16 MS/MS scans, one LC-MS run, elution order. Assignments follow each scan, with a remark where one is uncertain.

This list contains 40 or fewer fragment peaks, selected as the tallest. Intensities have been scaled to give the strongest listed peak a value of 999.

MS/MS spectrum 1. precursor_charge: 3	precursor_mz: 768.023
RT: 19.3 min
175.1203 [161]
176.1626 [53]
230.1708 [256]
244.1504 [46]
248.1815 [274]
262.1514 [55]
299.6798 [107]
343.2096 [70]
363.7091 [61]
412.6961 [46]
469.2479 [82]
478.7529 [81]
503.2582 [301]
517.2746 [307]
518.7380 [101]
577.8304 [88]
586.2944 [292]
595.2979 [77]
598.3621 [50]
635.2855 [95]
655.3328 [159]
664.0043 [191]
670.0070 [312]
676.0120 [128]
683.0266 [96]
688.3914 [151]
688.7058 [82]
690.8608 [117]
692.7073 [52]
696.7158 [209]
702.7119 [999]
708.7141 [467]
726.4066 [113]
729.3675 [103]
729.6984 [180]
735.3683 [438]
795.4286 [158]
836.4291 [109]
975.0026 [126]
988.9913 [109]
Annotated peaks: no ion series assigned
Shortlist: no peptide assigned

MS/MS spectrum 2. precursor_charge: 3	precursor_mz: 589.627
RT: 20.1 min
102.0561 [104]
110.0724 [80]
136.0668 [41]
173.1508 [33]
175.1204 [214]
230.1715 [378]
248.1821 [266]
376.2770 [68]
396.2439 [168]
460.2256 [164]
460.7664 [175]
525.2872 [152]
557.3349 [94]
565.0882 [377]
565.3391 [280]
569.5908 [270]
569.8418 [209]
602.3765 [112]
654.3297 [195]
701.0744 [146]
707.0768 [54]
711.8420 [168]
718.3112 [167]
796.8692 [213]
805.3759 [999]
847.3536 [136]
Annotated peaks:
ion	m/z
y(1)+	175.1204
y(4)++	396.2439
y(5)++	460.7664
y(6)++	525.2872
y(8)++	654.3297
y(9)++	711.8420
b(2)+	460.2256
b(4)+	718.3112
b(5)+	847.3536
imm(E)	102.0561
whole tag	230.1715
Shortlist: {"[TMT6plex]-DDEEEEQK[TMT6plex]MR": "very high"}
Modified residues: a TMT 6/10/11-plex tag on the N-terminus and a TMT 6/10/11-plex tag on K8 | Molecular formula: C66[13C]8H121N17[15N]2O28S

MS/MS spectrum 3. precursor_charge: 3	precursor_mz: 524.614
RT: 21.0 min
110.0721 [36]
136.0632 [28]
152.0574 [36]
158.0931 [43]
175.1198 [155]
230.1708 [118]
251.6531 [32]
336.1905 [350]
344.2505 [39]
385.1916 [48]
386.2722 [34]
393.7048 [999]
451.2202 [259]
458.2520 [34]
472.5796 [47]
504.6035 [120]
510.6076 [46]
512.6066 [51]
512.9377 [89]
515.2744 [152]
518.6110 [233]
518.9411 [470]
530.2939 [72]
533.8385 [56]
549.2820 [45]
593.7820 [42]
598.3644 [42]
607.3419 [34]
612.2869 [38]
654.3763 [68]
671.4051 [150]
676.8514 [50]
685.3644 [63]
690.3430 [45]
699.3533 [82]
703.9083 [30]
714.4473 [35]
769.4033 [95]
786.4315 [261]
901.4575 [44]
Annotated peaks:
ion	m/z
y(1)+	175.1198
y(3)+	458.2520
y(4)+	515.2744
y(5)++	336.1905
y(6)++	393.7048
y(7)++	451.2202
y(10)++	593.7820
b(1)+	386.2722
b(4)+	671.4051
b(5)+	786.4315
b(6)+	901.4575
b(10)++	699.3533
y(1)-NH3+	158.0931
y(6)-NH3++	385.1916
b(4)-NH3+	654.3763
b(5)-NH3+	769.4033
b(8)-NH3++	549.2820
precursor-H2O+++	518.6110
precursor-NH3+++	518.9411
whole tag	230.1708
Shortlist: {"[TMT6plex]-RGLDDDRGPWR": "very high"}
Modified residues: a TMT 6/10/11-plex tag on the N-terminus | Molecular formula: C64[13C]4H107N22[15N]O20

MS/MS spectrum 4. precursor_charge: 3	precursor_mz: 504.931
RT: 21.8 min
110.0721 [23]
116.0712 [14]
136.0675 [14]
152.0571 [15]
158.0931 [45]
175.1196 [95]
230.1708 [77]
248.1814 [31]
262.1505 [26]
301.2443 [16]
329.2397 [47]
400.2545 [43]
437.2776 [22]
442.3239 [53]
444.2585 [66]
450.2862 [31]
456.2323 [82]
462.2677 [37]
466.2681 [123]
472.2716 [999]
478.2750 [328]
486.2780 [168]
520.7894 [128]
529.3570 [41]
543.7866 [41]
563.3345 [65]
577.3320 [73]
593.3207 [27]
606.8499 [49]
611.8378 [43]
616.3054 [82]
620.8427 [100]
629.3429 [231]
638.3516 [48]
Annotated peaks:
ion	m/z
y(1)+	175.1196
y(2)+	262.1505
b(1)+	329.2397
b(2)+	442.3239
b(3)+	529.3570
b(5)++	400.2545
b(7)++	486.2780
y(1)-NH3+	158.0931
y(4)-H3PO4+	444.2585
y(6)-H3PO4+	616.3054
y(10)-H3PO4++	543.7866
b(8)-H3PO4++	520.7894
b(9)-H3PO4++	577.3320
b(10)-H3PO4++	620.8427
a(1)+	301.2443
precursor-H3PO4+++	472.2716
whole tag	230.1708
Shortlist: {"[TMT6plex]-VLSNRGDS[Phospho]LSR": "very high"}
Modified residues: a TMT 6/10/11-plex tag on the N-terminus and phosphorylation on S8 | Molecular formula: C56[13C]4H107N19[15N]O23P

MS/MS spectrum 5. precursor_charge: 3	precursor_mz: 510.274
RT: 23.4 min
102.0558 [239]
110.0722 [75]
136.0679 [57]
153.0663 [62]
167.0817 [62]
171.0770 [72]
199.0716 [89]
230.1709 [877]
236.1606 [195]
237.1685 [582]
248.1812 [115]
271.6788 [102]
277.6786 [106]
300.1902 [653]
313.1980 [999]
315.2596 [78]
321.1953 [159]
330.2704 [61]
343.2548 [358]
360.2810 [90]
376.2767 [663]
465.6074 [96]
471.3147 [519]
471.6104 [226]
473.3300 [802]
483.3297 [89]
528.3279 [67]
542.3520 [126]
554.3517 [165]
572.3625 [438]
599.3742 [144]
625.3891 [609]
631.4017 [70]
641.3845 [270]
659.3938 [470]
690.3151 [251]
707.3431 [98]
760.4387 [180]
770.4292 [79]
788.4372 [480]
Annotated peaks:
ion	m/z
y(1)+	376.2767
y(2)+	473.3300
y(2)++	237.1685
b(1)+	343.2548
b(2)+	471.3147
b(3)+	572.3625
b(4)+	659.3938
b(5)+	788.4372
y(3)-H3PO4+	542.3520
y(3)-H3PO4++	271.6788
b(3)-H2O+	554.3517
b(4)-H2O+	641.3845
b(5)-H2O+	770.4292
a(1)+	315.2596
a(4)+	631.4017
a(5)+	760.4387
imm(E)	102.0558
whole tag	230.1709
Shortlist: {"[TMT6plex]-IQTSETS[Phospho]PK[TMT6plex]": "very high"}
Modified residues: a TMT 6/10/11-plex tag on the N-terminus, phosphorylation on S7 and a TMT 6/10/11-plex tag on K9 | Molecular formula: C57[13C]8H112N13[15N]2O24P

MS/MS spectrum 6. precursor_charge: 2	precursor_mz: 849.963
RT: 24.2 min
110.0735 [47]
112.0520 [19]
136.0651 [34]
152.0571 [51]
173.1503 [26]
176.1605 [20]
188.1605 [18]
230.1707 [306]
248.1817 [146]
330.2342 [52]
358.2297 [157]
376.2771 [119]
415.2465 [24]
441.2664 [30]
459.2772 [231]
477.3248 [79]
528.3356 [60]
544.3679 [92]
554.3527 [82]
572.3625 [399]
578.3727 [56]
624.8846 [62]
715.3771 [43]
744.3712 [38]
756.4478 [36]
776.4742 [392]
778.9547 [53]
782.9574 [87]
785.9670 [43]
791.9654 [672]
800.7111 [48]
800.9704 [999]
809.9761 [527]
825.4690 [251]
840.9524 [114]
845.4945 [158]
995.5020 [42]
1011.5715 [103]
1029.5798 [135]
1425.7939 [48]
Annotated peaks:
ion	m/z
y(1)+	376.2771
y(2)+	477.3248
y(3)+	578.3727
y(5)+	776.4742
b(1)+	358.2297
b(2)+	459.2772
b(3)+	572.3625
b(5)+	756.4478
y(6)-H3PO4+	845.4945
y(8)-H3PO4+	1029.5798
b(2)-H2O+	441.2664
b(3)-H2O+	554.3527
b(6)-H3PO4+	825.4690
a(1)+	330.2342
a(3)+	544.3679
precursor-H3PO4++	800.9704
precursor-H2O++	840.9524
whole tag	230.1707
Shortlist: {"[TMT6plex]-QTLPSS[Phospho]PTTTK[TMT6plex]": "very high"}
Modified residues: a TMT 6/10/11-plex tag on the N-terminus, phosphorylation on S6 and a TMT 6/10/11-plex tag on K11 | Molecular formula: C65[13C]8H126N15[15N]2O26P

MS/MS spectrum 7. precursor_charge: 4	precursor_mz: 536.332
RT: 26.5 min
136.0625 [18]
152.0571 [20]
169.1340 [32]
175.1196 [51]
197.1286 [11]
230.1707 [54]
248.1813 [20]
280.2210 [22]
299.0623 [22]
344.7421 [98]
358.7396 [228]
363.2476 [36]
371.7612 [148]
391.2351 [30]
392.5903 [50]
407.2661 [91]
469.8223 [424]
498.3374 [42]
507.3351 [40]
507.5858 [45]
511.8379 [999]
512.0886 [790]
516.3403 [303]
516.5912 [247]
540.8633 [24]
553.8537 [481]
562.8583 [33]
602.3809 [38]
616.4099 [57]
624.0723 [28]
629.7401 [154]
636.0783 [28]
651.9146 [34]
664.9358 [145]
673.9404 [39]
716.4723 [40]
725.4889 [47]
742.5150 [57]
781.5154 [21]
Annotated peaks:
ion	m/z
y(1)+	175.1196
y(4)+	742.5150
y(4)++	371.7612
y(6)++	469.8223
b(2)+	716.4723
b(2)++	358.7396
b(3)++	407.2661
y(4)-NH3+	725.4889
y(4)-NH3++	363.2476
y(9)-H3PO4++	616.4099
y(10)-H3PO4++	664.9358
b(6)-H3PO4++	553.8537
b(7)-H3PO4++	602.3809
b(8)-H3PO4++	651.9146
precursor-H3PO4++++	511.8379
internal-PV-CO	169.1340
internal-PV	197.1286
whole tag	230.1707
precursor-H3PO4++++ M+1	512.0886
Shortlist: {"[TMT6plex]-K[TMT6plex]EPPLT[Phospho]PVPLK[TMT6plex]R": "very high"}
Modified residues: a TMT 6/10/11-plex tag on the N-terminus, a TMT 6/10/11-plex tag on K1, phosphorylation on T6 and a TMT 6/10/11-plex tag on K11 | Molecular formula: C88[13C]12H172N20[15N]3O25P

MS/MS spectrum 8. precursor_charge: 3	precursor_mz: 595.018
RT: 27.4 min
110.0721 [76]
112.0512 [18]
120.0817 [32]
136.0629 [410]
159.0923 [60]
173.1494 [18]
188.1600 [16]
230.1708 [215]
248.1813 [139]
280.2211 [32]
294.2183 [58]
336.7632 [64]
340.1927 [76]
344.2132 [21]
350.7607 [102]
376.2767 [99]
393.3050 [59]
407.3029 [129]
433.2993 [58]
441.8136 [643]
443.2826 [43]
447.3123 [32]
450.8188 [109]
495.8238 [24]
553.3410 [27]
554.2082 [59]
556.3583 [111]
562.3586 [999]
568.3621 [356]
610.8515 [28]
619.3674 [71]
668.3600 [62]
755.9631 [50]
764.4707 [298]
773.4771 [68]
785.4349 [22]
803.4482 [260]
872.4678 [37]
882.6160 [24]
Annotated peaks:
ion	m/z
y(1)+	376.2767
y(3)+	619.3674
y(5)+	803.4482
b(1)++	294.2183
b(2)++	350.7607
b(3)++	407.3029
y(5)-H2O+	785.4349
y(6)-H3PO4+	872.4678
b(4)-H3PO4+	882.6160
b(4)-H3PO4++	441.8136
precursor-H3PO4+++	562.3586
whole tag	230.1708
Shortlist: {"[TMT6plex]-K[TMT6plex]LLS[Phospho]PSNEK[TMT6plex]": "very high"}
Modified residues: a TMT 6/10/11-plex tag on the N-terminus, a TMT 6/10/11-plex tag on K1, phosphorylation on S4 and a TMT 6/10/11-plex tag on K9 | Molecular formula: C68[13C]12H139N15[15N]3O24P

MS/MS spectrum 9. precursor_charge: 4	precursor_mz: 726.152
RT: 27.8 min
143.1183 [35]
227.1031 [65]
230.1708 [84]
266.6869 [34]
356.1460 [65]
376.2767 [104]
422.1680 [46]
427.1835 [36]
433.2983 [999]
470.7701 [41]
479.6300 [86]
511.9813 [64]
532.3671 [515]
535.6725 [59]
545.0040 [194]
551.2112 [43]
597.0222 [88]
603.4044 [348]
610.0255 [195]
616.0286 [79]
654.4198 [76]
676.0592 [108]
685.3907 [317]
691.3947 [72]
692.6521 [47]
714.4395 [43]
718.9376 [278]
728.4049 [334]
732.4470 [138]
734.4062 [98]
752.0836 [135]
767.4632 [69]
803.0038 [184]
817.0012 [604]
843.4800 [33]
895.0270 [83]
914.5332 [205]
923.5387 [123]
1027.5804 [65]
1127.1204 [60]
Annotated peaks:
ion	m/z
y(1)+	376.2767
y(2)+	433.2983
y(3)+	532.3671
y(3)++	266.6869
y(4)+	603.4044
y(5)+	732.4470
b(5)++	654.4198
b(6)++	718.9376
b(6)+++	479.6300
b(7)++	767.4632
b(7)+++	511.9813
b(8)++	817.0012
b(8)+++	545.0040
y(5)-H2O+	714.4395
y(6)-H2O+	843.4800
y(7)-H2O++	470.7701
b(10)-H3PO4++	895.0270
b(11)-H3PO4++	923.5387
internal-EP	227.1031
internal-EEP	356.1460
internal-PEEA	427.1835
whole tag	230.1708
Shortlist: {"[TMT6plex]-K[TMT6plex]FSK[TMT6plex]EEPVSS[Phospho]GPEEAVGK[TMT6plex]": "low", "[TMT6plex]-K[TMT6plex]FSK[TMT6plex]EEPVS[Phospho]SGPEEAVGK[TMT6plex]": "low"}
The peaks do not settle the modification site.

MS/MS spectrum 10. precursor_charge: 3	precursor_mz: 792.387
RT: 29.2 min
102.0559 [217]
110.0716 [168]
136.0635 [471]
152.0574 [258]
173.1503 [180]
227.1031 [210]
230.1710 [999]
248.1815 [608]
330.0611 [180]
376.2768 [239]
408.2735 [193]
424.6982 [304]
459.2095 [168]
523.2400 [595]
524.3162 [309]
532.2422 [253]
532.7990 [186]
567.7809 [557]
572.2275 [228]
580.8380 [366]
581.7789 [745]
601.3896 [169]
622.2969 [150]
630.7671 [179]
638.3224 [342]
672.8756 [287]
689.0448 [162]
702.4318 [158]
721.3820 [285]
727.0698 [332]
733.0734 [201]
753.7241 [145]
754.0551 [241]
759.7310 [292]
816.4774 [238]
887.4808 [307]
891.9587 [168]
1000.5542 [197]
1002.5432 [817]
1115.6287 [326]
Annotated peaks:
ion	m/z
y(3)+	601.3896
y(4)+	702.4318
y(5)+	816.4774
y(7)+	1002.5432
y(8)+	1115.6287
b(8)++	630.7671
y(2)-NH3+	227.1031
b(3)-H3PO4+	622.2969
b(5)-H3PO4++	424.6982
b(7)-H3PO4++	532.2422
b(7)-H2O++	572.2275
b(8)-H3PO4++	581.7789
b(9)-H3PO4++	638.3224
precursor-H3PO4+++	759.7310
imm(E)	102.0559
whole tag	230.1710
Shortlist: {"[TMT6plex]-S[Phospho]RS[Phospho]PESQVIGENTK[TMT6plex]QP": "high"}
Modified residues: a TMT 6/10/11-plex tag on the N-terminus, phosphorylation on S1, phosphorylation on S3 and a TMT 6/10/11-plex tag on K14 | Molecular formula: C88[13C]8H163N25[15N]2O38P2

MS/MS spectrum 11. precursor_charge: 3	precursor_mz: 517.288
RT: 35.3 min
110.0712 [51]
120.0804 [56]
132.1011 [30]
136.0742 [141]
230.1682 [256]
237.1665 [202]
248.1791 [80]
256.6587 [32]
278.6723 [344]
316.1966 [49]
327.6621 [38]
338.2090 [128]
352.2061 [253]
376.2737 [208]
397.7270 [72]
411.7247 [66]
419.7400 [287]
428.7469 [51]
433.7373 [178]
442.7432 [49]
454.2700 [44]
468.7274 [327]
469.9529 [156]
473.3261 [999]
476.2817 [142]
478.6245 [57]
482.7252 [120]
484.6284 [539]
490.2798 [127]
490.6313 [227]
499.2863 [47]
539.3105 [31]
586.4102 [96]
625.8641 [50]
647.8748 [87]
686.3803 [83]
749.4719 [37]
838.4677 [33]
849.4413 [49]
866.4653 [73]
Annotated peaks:
ion	m/z
y(1)+	376.2737
y(2)+	473.3261
y(2)++	237.1665
y(3)+	586.4102
y(4)+	749.4719
b(3)++	327.6621
b(5)++	482.7252
b(3)-H3PO4++	278.6723
b(4)-H3PO4++	352.2061
b(5)-H3PO4+	866.4653
b(5)-H3PO4++	433.7373
b(6)-H3PO4++	490.2798
precursor-H3PO4+++	484.6284
imm(F)	120.0804
imm(Y)	136.0742
whole tag	230.1682
Shortlist: {"[TMT6plex]-RTS[Phospho]FYLPK[TMT6plex]": "moderate", "[TMT6plex]-RT[Phospho]SFYLPK[TMT6plex]": "very low"}
The peaks do not settle the modification site.

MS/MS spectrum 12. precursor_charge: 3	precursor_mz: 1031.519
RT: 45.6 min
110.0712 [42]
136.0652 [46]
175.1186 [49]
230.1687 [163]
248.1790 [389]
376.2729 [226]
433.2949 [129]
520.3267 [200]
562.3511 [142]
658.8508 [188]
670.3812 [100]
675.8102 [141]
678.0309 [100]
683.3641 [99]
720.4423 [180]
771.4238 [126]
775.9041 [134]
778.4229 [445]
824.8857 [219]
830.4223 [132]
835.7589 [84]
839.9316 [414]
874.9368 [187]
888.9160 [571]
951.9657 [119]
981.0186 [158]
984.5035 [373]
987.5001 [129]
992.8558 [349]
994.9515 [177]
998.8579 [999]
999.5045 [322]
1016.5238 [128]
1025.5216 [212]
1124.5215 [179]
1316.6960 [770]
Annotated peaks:
ion	m/z
y(1)+	376.2729
y(2)+	562.3511
y(4)+	778.4229
y(9)+	1316.6960
y(9)++	658.8508
b(8)+	1124.5215
b(10)++	675.8102
b(13)++	824.8857
b(14)++	888.9160
b(16)++	994.9515
b(4)-H2O+	670.3812
b(5)-H3PO4+	771.4238
b(11)-H3PO4++	683.3641
b(13)-H3PO4++	775.9041
b(14)-H3PO4++	839.9316
precursor-H3PO4+++	998.8579
whole tag	230.1687
Shortlist: {"[TMT6plex]-RQSST[Phospho]PSAPELGQQPDVNISEWK[TMT6plex]": "low", "[TMT6plex]-RQSS[Phospho]TPSAPELGQQPDVNISEWK[TMT6plex]": "very low", "[TMT6plex]-RQS[Phospho]STPSAPELGQQPDVNISEWK[TMT6plex]": "very low", "[TMT6plex]-RQSSTPS[Phospho]APELGQQPDVNISEWK[TMT6plex]": "very low"}
The peaks do not settle the modification site.

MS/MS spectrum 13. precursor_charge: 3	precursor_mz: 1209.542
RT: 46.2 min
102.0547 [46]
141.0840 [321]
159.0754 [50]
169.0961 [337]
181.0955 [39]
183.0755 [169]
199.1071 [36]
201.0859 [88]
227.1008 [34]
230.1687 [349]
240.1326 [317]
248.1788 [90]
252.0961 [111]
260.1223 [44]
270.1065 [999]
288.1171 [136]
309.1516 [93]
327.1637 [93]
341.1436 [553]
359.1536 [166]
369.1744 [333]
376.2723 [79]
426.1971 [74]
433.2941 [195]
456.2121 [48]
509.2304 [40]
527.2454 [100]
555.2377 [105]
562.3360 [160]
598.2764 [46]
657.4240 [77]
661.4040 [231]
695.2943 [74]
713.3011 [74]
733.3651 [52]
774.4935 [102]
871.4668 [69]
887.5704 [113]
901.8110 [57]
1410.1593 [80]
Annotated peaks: no ion series assigned
Shortlist: unknown

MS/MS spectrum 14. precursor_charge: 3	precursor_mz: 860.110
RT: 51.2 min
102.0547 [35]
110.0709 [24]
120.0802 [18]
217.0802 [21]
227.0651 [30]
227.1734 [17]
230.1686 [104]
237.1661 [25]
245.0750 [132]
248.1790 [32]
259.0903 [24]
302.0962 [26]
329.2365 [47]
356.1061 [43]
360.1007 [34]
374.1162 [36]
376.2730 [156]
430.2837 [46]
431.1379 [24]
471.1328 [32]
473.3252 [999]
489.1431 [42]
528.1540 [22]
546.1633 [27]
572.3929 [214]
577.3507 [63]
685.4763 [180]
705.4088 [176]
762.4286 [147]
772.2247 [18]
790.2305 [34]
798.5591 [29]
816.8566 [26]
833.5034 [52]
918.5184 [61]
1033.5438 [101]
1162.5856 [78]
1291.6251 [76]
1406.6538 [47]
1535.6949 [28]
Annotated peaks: no ion series assigned
Shortlist: not identified

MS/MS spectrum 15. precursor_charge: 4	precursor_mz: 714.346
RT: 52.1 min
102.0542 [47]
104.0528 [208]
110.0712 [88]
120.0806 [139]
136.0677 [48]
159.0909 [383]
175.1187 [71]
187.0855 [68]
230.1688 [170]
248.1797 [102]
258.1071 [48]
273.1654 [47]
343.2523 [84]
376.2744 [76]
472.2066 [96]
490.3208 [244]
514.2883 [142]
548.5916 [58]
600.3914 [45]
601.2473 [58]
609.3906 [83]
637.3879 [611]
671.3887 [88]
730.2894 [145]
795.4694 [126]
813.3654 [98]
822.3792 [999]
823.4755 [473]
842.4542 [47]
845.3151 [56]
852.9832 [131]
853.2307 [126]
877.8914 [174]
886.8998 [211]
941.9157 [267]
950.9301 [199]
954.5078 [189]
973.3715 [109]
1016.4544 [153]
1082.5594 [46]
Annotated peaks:
ion	m/z
y(1)+	175.1187
y(3)+	472.2066
y(4)+	601.2473
y(5)+	730.2894
y(6)+	845.3151
y(7)+	973.3715
y(11)++	822.3792
y(11)+++	548.5916
y(12)++	886.8998
y(13)++	950.9301
y(14)++	1016.4544
b(1)+	343.2523
b(2)+	490.3208
b(3)+	637.3879
b(4)+	823.4755
b(5)+	954.5078
b(6)+	1082.5594
y(11)-H2O++	813.3654
y(12)-H2O++	877.8914
y(13)-H2O++	941.9157
a(3)+	609.3906
a(4)+	795.4694
internal-QE	258.1071
internal-PK[TMT6plex]TD	671.3887
imm(E)	102.0542
imm(M)	104.0528
imm(H)	110.0712
imm(F)	120.0806
imm(W)	159.0909
whole tag	230.1688
Shortlist: {"[TMT6plex]-LFFWMQEPK[TMT6plex]TDQDEEHC[Carbamidomethyl]R": "very high"}
Modified residues: a TMT 6/10/11-plex tag on the N-terminus, a TMT 6/10/11-plex tag on K9 and carbamidomethylation on C17 | Molecular formula: C121[13C]8H190N30[15N]2O37S2

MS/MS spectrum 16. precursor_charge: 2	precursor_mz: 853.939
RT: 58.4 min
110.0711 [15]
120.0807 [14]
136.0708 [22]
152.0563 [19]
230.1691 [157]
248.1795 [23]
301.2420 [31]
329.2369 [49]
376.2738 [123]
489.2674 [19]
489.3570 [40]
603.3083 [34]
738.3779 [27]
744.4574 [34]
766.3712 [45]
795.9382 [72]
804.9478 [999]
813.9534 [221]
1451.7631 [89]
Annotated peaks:
ion	m/z
y(1)+	376.2738
y(2)+	489.3570
b(1)+	329.2369
b(2)+	489.2674
b(3)+	603.3083
b(4)+	766.3712
y(4)-H3PO4+	744.4574
a(1)+	301.2420
a(4)+	738.3779
precursor-H3PO4++	804.9478
whole tag	230.1691
Shortlist: {"[TMT6plex]-VC[Carbamidomethyl]NYVS[Phospho]WIK[TMT6plex]": "very high"}
Modified residues: a TMT 6/10/11-plex tag on the N-terminus, carbamidomethylation on C2, phosphorylation on S6 and a TMT 6/10/11-plex tag on K9 | Molecular formula: C70[13C]8H122N15[15N]2O21PS

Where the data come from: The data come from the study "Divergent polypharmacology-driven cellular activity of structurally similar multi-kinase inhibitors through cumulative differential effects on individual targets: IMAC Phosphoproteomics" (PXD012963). Sampled organism(s): Homo sapiens. Experimental condition: strain: NCI-H1155; material: cells; health: lung cancer cell line; dose: 1 µM; time: 3 h; extract: IMAC phosphopeptide enrichment; tmt channels: DMSO vehicle, foretinib, cabozantinib (duplicates each). Enzymatic digestion was performed using trypsin. Acquisition was done on Q Exactive.